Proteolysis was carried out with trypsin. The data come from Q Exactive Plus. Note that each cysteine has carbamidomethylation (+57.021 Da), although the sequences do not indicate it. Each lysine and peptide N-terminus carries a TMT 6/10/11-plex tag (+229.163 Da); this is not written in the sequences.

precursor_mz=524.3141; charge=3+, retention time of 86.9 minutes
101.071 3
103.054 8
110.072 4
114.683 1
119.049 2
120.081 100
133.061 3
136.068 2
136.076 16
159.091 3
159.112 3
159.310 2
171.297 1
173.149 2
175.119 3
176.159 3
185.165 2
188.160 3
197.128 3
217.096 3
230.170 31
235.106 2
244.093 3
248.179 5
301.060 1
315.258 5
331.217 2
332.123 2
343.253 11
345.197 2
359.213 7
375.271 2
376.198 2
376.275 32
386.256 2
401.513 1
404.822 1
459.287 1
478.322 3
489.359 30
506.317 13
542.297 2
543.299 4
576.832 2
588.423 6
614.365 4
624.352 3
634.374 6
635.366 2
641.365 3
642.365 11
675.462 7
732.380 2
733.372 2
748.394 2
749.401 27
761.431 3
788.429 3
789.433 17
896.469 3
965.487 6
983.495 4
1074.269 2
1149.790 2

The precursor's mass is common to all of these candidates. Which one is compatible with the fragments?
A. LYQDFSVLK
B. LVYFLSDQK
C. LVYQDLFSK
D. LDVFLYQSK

Selected: A, LYQDFSVLK.

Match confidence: confident, 99%
Marked peaks: immonium Q (101.07), immonium F (120.08), immonium Y (136.08), internal-FS-H2O (217.10), intact tag (230.17), internal-FS (235.11), internal-QD (244.09), a1 (315.26), b1 (343.25), y1 (376.28), a2 (478.32), y2 (489.36), b2 (506.32), y3 (588.42), b3 (634.37), y4 (675.46), b4-NH3 (732.38), b4 (749.40), b5 (896.47), b6-H2O (965.49), b6 (983.50)